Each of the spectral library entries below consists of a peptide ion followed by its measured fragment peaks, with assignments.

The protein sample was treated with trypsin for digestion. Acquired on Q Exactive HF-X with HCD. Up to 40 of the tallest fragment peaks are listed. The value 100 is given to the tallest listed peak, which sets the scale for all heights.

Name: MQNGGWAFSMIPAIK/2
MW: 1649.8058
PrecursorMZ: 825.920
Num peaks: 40
104.055 34 M immonium
120.083 14 F immonium
129.104 7 y1-H2O
130.088 4 y1-NH3
133.088 10
136.077 4
147.115 12 y1
149.076 18
159.094 4 W immonium
169.100 9 internal-PA
173.130 8
177.115 4
201.126 8
203.125 5
229.096 5 internal-NGG
229.122 6
233.131 6
243.083 11 b2-NH3
260.110 33 b2
260.201 8 y2
261.126 4
282.185 9 internal-IPA
300.955 4
331.238 4 y3
374.157 7 b3
415.177 4 internal-NGGW
428.293 100 y4
526.211 6
541.378 7 y5
597.250 4
657.258 4 b6-NH3
759.451 20 y7
760.437 6
906.526 21 y8
932.530 5
977.562 27 y9
1163.648 9 y10
1220.664 6 y11
1277.692 8 y12
1391.730 17 y13
Est. probability: 99%

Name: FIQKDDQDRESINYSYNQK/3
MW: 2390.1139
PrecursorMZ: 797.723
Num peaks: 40
101.073 13 Q immonium
120.083 24 F immonium
129.104 14 y1-H2O
136.077 8 Y immonium
147.115 11 y1
175.121 16
216.101 8
233.168 58 a2
239.153 6
240.137 9
257.164 6 y2-H2O
258.148 7 y2-NH3
261.163 17 b2
385.094 84
387.092 30
389.222 19 b3
402.221 10
595.311 10
596.307 11
639.322 9 y5
705.003 16
705.332 26
711.005 10 y17+++
734.357 100
742.441 7
748.702 10 y18+++
792.048 21 parent-NH3+++
822.889 8 y13++
880.411 10 y14++
920.436 7 b15++
937.924 23 y15++
993.477 10 b16-NH3++
1001.975 30 b16++
1056.994 6 y17-H2O++
1057.492 23 y17-NH3++
1066.003 27 y17++
1207.625 8
1208.612 10
1209.612 14
1211.559 15
Est. probability: 99%